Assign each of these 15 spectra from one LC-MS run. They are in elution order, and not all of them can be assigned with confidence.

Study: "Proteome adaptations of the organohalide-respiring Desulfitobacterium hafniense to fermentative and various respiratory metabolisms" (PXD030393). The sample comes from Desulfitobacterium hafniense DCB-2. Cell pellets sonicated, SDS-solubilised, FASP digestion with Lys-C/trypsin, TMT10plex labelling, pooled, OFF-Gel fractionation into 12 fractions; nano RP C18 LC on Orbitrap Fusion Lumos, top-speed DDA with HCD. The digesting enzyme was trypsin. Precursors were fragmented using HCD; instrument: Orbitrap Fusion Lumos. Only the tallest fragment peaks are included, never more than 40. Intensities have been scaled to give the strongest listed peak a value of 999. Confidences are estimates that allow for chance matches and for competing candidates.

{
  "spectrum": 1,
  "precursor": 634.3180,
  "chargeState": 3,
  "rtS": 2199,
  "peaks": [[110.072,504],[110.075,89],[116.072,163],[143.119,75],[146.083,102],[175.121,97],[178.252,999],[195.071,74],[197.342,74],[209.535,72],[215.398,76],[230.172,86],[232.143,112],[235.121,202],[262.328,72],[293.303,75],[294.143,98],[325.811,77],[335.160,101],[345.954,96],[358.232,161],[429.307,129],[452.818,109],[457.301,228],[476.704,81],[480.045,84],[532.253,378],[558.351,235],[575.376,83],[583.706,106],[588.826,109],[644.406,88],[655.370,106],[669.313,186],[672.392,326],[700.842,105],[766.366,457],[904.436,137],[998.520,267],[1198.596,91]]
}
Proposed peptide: unidentified

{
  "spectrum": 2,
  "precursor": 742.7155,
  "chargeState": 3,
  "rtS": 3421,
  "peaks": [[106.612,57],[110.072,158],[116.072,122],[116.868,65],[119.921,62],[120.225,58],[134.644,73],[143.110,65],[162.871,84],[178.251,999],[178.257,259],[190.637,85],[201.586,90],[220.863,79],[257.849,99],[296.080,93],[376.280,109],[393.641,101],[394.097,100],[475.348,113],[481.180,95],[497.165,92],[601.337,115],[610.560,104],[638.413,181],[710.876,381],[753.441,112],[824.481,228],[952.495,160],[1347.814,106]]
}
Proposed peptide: unidentified

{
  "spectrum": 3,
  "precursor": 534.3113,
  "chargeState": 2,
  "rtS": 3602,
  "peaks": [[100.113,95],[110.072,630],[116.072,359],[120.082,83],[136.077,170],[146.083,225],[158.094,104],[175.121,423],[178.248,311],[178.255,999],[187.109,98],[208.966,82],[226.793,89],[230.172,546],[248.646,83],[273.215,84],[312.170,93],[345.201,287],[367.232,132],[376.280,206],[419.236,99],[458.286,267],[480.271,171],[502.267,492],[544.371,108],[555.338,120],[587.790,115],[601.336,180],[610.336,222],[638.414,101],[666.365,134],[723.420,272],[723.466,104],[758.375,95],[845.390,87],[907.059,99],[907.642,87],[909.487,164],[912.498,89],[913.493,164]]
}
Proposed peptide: [TMT6plex]-DLPPSPGR, 0.50
Peak annotations: 230.172 cleaved tag, 175.121 y1, 345.201 b1, 723.420 y7, 458.286 b2, 610.336 y6, 555.338 b3, 158.094 y1-NH3, 312.170 y3-NH3

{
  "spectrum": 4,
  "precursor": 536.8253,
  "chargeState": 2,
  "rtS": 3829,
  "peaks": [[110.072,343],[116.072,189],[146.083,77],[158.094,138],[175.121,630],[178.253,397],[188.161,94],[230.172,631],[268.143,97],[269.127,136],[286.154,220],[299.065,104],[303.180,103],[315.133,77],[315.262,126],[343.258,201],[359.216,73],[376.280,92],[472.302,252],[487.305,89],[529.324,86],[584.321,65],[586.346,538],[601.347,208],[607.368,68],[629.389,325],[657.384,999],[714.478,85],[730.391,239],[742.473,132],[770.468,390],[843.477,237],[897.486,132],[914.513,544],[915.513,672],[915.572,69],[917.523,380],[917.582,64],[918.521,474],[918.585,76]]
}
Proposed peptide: [TMT6plex]-IENAIQR, 0.95
Peak annotations: 657.384 b4, 230.172 cleaved tag, 175.121 y1, 586.346 b3, 770.468 b5, 629.389 a4, 472.302 b2, 730.391 y6, 286.154 y2-NH3, 601.347 y5, 343.258 b1, 158.094 y1-NH3, 742.473 a5, 315.262 a1, 303.180 y2, 487.305 y4, 315.133 internal-ENA, 584.321 y5-NH3

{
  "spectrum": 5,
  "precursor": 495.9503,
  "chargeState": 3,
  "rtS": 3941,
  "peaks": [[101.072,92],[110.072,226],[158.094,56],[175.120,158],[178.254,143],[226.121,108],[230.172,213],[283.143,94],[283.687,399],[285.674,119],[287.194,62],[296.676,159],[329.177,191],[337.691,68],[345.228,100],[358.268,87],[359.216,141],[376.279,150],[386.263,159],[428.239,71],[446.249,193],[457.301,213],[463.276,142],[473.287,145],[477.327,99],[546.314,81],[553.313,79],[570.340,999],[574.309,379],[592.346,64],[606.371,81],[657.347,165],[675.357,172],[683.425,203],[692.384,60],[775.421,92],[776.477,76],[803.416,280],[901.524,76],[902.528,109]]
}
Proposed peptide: [TMT6plex]-ESQTQLPQGIR, 0.99
Peak annotations: 570.340 y5, 574.309 b3, 803.416 b5, 230.172 cleaved tag, 683.425 y6, 446.249 b2, 675.357 b4, 657.347 b4-H2O, 175.120 y1, 473.287 y4, 359.216 b1, 285.674 y5++, 226.121 internal-PQ, 345.228 y3, 283.143 internal-PQG, 101.072 Imm-Q, 775.421 a5, 546.314 a3, 553.313 y5-NH3, 428.239 b2-H2O, 158.094 y1-NH3

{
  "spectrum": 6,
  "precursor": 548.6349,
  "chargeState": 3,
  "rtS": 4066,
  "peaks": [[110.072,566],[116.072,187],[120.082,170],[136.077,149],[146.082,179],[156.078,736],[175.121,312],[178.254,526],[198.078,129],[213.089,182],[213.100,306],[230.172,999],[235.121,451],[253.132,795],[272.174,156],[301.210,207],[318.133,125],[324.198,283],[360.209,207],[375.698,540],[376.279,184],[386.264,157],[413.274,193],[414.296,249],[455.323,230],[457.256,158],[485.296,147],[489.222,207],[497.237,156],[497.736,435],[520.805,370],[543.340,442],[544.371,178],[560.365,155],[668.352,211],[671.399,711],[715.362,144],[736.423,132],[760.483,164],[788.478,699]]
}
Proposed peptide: [TMT6plex]-AIEQIQM[Oxidation]QANPR, 0.99
Peak annotations: 230.172 cleaved tag, 671.399 b4, 543.340 b3, 175.121 y1, 414.296 b2, 668.352 y6-CH4SO, 301.210 b1, 457.256 y4, 272.174 y2

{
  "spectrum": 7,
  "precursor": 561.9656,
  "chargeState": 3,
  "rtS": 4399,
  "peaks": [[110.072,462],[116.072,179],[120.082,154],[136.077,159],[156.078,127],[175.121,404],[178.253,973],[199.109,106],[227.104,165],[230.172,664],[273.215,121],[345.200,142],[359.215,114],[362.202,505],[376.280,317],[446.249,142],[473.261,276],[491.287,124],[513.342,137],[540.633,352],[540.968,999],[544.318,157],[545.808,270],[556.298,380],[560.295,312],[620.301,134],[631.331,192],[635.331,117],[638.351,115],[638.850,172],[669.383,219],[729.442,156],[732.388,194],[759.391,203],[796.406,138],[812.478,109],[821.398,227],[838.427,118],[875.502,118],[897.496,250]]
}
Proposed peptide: [TMT6plex]-DAGM[Oxidation]LIDATYGRR, 0.99
Peak annotations: 230.172 cleaved tag, 362.202 y6++, 175.121 y1, 556.298 b4-CH4SO, 540.633 parent-CH4SO+++, 473.261 b3, 897.496 b7-CH4SO, 821.398 y7-NH3, 669.383 b5-CH4SO, 136.077 Imm-Y, 345.200 b1, 620.301 b4, 838.427 y7, 635.331 y5-NH3

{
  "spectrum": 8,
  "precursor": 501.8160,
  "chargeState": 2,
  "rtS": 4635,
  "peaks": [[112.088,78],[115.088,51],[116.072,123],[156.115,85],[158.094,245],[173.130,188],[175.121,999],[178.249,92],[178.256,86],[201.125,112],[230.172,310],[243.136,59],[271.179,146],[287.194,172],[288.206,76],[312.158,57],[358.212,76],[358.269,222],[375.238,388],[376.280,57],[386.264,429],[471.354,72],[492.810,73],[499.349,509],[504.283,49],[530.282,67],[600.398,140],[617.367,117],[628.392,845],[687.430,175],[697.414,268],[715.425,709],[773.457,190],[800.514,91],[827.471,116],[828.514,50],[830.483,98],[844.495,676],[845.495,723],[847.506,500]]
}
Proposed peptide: [TMT6plex]-GVLESLR, 0.90
Peak annotations: 175.121 y1, 628.392 b4, 715.425 b5, 499.349 b3, 386.264 b2, 375.238 y3, 230.172 cleaved tag, 697.414 b5-H2O, 158.094 y1-NH3, 358.269 a2, 173.130 internal-SL-CO, 687.430 a5, 287.194 b1, 271.179 y2-NH3, 600.398 a4, 617.367 y5, 201.125 internal-SL, 800.514 a6, 112.088 Imm-R-NH3, 288.206 y2, 358.212 y3-NH3, 492.810 parent-H2O++, 471.354 a3, 243.136 internal-LE, 828.514 b6, 504.283 y4

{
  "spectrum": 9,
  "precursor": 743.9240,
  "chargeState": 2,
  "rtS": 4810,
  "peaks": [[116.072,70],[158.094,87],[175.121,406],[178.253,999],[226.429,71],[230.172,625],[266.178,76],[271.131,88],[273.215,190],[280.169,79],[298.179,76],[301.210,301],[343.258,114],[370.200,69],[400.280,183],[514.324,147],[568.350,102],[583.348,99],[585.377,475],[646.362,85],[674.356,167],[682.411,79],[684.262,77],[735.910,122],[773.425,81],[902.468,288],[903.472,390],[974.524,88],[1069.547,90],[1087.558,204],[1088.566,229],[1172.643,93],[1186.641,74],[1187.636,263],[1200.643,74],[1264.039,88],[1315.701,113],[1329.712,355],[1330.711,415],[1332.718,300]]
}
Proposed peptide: [TMT6plex]-AVNC[Carbamidomethyl]VEPSLIR, 0.99
Peak annotations: 230.172 cleaved tag, 585.377 y5, 175.121 y1, 301.210 b1, 902.468 b6, 1088.566 y9 13C, 1087.558 y9, 273.215 a1, 400.280 b2, 674.356 b4, 514.324 b3, 568.350 y5-NH3, 1069.547 y9-H2O, 158.094 y1-NH3, 646.362 a4, 773.425 b5, 280.169 internal-PSL-H2O, 298.179 internal-PSL, 1186.641 y10

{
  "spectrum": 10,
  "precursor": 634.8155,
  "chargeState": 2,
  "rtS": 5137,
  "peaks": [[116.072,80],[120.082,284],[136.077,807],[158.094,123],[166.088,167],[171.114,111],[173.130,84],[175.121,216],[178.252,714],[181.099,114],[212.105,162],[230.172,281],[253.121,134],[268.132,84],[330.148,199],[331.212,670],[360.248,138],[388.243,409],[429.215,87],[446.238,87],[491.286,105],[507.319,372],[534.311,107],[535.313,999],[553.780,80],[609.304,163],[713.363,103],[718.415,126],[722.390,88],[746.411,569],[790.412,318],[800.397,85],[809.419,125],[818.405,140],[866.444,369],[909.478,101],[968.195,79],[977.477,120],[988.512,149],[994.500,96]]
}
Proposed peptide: no reliable match

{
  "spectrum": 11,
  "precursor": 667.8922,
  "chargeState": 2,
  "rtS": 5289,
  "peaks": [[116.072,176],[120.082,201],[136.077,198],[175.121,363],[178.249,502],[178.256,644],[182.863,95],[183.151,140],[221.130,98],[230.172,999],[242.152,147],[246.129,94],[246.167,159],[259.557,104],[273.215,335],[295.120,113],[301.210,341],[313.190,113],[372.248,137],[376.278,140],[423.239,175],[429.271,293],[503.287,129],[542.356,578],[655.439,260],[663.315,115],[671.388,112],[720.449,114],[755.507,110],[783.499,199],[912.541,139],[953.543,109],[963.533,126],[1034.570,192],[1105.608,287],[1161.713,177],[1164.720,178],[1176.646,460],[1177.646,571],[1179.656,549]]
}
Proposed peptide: [TMT6plex]-AAGLIQETFR, 0.99
Peak annotations: 230.172 cleaved tag, 542.356 b4, 175.121 y1, 301.210 b1, 273.215 a1, 429.271 b3, 655.439 b5, 120.082 Imm-F, 783.499 b6, 1034.570 y9, 423.239 y3, 242.152 internal-AGL, 912.541 b7, 372.248 b2, 963.533 y8, 663.315 y5-NH3, 755.507 a6

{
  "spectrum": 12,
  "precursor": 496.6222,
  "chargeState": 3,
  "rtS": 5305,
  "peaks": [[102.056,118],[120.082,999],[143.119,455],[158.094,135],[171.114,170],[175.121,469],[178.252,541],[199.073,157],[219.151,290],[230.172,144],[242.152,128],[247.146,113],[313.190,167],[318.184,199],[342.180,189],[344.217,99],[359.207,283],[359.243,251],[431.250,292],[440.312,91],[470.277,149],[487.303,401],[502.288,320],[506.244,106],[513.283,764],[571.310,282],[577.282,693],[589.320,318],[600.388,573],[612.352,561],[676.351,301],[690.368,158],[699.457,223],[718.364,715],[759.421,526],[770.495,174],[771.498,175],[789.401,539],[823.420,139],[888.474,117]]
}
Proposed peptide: [TMT6plex]-NSASEAVLQALR, 0.99
Peak annotations: 718.364 b5, 600.388 y5, 789.401 b6, 175.121 y1, 143.119 internal-AV-CO, 487.303 y4, 502.288 b3, 589.320 b4, 431.250 b2, 571.310 b4-H2O, 359.243 y3, 699.457 y6, 771.498 y7 13C, 770.495 y7, 171.114 internal-AV, 313.190 internal-LQA, 690.368 a5, 470.277 y4-NH3, 230.172 cleaved tag, 158.094 y1-NH3, 242.152 internal-LQ, 102.056 Imm-E, 888.474 b7, 344.217 b1

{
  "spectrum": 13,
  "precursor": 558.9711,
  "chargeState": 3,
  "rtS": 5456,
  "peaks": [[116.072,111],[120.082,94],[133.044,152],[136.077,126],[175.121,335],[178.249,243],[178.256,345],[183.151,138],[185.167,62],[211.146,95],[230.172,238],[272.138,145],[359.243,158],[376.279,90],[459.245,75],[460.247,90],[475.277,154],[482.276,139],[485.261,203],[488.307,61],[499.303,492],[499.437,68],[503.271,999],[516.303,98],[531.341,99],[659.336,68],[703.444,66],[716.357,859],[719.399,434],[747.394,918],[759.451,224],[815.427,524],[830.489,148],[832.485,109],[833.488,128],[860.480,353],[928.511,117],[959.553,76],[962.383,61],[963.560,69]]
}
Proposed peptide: [TMT6plex]-DGTPFLVGC[Carbamidomethyl]PINR, 0.99
Peak annotations: 503.271 b3, 747.394 b5, 716.357 y6, 815.427 y7, 499.303 y4, 719.399 a5, 860.480 b6, 175.121 y1, 230.172 cleaved tag, 485.261 b3-H2O, 475.277 a3, 133.044 Imm-C(cam), 272.138 y2-NH3, 482.276 y4-NH3, 183.151 internal-PI-CO, 928.511 y8, 832.485 a6, 211.146 internal-PI, 120.082 Imm-F, 959.553 b7, 659.336 y5

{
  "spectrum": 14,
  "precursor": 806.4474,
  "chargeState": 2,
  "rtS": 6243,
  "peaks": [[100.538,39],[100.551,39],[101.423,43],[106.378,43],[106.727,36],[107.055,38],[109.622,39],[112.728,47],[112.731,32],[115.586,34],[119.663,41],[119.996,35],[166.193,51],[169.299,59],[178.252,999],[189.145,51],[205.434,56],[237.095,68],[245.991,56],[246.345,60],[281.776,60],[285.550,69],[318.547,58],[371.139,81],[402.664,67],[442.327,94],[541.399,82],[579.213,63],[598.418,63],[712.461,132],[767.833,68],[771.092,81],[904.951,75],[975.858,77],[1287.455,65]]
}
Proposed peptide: none found

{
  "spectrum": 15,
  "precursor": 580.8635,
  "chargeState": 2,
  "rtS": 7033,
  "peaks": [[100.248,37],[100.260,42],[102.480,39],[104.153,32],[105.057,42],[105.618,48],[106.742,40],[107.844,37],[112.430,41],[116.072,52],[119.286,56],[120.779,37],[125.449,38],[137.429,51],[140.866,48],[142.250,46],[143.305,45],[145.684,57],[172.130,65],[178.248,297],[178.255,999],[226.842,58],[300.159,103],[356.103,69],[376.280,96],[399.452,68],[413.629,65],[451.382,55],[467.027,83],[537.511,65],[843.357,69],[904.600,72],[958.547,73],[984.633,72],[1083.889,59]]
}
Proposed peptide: none found